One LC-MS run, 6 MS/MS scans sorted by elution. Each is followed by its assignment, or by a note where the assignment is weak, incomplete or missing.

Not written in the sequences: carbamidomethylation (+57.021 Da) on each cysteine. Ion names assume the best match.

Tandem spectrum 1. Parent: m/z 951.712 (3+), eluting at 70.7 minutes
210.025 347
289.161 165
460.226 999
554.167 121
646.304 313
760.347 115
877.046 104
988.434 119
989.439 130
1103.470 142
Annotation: y2 +NR (289.16), y4 +GN (460.23), y5 +W (646.30), y6 +N (760.35), y9 +GGN (988.43), y10 +N(deam) (1103.47), y9+i (989.44)
Top candidate: GNMGGGNYGNQNGGGNWNN(deam)GGNNWGNNR as its M+1 isotope
Conf.: 45%
Close rivals: GNMGGGNYGNQN(deam)GGGNWNNGGNNWGNNR as its M+1 isotope, probability 5%; another sequence or form, probability 50%

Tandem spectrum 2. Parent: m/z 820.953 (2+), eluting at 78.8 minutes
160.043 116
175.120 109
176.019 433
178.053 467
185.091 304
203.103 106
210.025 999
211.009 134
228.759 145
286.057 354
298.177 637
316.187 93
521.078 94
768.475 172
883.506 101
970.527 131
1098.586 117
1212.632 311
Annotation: y1 +R (175.12), y7 (768.48), y8 +N(deam) (883.51), y9 +S (970.53), y11 +GA (1098.59), y13 +GG (1212.63), b2 +TT (203.10), b3 +L (316.19), b2-H2O (185.09), b3-H2O (298.18)
Top candidate: TTLLGGGASN(deam)GQPVVIR
Conf.: 98%
From protein: Tumor-supressor protein (l(3)mbt, O76931)

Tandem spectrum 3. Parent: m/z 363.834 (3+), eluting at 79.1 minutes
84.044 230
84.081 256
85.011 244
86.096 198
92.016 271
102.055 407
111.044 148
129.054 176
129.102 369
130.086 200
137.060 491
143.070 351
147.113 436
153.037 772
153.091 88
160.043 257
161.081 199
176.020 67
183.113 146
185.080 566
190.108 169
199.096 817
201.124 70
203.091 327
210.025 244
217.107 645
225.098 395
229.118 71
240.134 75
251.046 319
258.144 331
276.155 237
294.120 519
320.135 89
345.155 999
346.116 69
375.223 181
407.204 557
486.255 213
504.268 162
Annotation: y4-NH3^2 (217.11)
Top candidate: TSM(ox)TTTTSSR as its M+1 isotope
Conf.: 50%
Close rivals: TVEEEEPEK, probability 20%; another sequence or form, probability 30%
The evidence is split between these peptides.

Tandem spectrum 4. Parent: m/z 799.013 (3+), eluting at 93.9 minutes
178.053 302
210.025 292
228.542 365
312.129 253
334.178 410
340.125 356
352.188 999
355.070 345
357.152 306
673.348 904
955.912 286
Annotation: y6 (673.35), y18^2 (955.91), b5 (357.15), b5-NH3 (340.13)
Top candidate: AGGGNQGNYGGNNQGFNN(deam)GGNNRR
Conf.: 40%
Close rivals: another sequence or form, probability 60%

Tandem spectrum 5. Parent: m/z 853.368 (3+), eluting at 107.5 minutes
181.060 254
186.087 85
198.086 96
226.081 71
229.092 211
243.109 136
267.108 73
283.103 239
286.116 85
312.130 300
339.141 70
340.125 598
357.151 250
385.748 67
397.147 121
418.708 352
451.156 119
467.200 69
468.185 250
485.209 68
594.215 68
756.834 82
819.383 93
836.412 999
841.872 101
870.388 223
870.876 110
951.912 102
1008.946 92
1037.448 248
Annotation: y7 (836.41), y7^2 (418.71), y15^2 (841.87), y16^2 +G (870.39), y17^2 +Y (951.91), y18^2 +N (1008.95), y19^2 +G (1037.45), b3 +AGG (186.09), b4 +G (243.11), b5 +N (357.15), b6 +Q (485.21), y7-NH3 (819.38), b5-H2O (339.14), b5-NH3 (340.13), b6-H2O (467.20), b6-NH3 (468.19), int(NN) (229.09), int(GNN) (286.12)
Top candidate: AGGGNQGNYGGNNQGFNN(deam)GGNNRRY
Conf.: 85%
Close rivals: another sequence or form, probability 15%

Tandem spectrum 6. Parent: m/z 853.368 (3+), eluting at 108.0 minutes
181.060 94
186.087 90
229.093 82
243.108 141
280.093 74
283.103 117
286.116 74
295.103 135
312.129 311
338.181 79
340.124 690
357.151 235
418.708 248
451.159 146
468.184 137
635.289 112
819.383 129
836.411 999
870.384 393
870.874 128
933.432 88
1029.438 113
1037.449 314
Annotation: y2 +RY (338.18), y7 (836.41), y7^2 (418.71), y11^2 (635.29), y16^2 (870.38), y19^2 +GNY (1037.45), b3 +AGG (186.09), b4 +G (243.11), b5 +N (357.15), y7-NH3 (819.38), b5-NH3 (340.12), b6-NH3 (468.18), int(NN) (229.09), int(GNN) (286.12)
Top candidate: AGGGNQGNYGGNNQGFNN(deam)GGNNRRY
Conf.: 85%
Close rivals: another sequence or form, probability 15%

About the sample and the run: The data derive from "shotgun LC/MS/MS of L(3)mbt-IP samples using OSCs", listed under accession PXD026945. Organism(s): Drosophila melanogaster. The study asks how L(3)mbt represses germline genes in cultured Drosophila ovarian somatic cells. L(3)mbt was immunoprecipitated from nuclear extracts of control and L(3)mbt-knockdown cells, in two replicate experiments, to identify interacting proteins, which led to the co-repressor Lint-O (CG2662). Conditions of this sample: strain: ovarian somatic cells (OSC); material: nuclear extract; medium: Shields and Sang M3 insect medium with fly extract and FBS; extract: anti-L(3)mbt immunoprecipitate. The proteins were cleaved with trypsin. Fragmentation by HCD; spectra measured on Q Exactive Plus.